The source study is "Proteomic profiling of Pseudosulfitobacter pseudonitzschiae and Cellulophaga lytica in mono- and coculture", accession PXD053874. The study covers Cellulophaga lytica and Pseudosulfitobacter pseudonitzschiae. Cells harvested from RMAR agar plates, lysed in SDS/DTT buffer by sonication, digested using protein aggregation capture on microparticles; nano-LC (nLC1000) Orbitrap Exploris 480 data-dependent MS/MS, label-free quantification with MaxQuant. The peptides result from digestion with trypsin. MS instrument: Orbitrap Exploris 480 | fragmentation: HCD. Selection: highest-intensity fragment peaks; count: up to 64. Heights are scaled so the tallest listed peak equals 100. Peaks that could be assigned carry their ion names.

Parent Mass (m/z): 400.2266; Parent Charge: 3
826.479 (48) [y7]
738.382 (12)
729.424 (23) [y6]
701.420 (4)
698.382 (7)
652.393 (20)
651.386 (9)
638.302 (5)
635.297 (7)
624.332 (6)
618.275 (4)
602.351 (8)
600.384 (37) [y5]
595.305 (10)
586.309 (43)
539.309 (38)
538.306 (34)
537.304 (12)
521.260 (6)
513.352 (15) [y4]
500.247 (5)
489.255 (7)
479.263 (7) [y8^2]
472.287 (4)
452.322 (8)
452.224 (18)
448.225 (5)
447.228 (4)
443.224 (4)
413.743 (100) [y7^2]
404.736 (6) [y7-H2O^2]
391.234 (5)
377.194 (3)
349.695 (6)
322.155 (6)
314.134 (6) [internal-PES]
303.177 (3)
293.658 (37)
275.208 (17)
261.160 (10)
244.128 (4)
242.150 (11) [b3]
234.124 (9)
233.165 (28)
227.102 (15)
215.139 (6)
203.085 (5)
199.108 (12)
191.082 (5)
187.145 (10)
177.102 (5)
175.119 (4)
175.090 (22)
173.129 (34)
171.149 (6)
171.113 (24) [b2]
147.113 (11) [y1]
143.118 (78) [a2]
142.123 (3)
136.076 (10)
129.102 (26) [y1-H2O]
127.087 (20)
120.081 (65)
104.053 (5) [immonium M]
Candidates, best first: {"GLAMPESPIRK": "99%"}
Modifications: none
Calculated monoisotopic mass: 1197.6540 Da
Mass error: +3.3 ppm
Share of listed intensity explained: 39%
Backbone bonds with an ion: 7 of 10
From protein: Aminotransferase (Celly_0582, F0RAM4)
Precursor neutral mass: 1197.658 Da
Order not fixed by the main ion series: G1-L2, P8-R10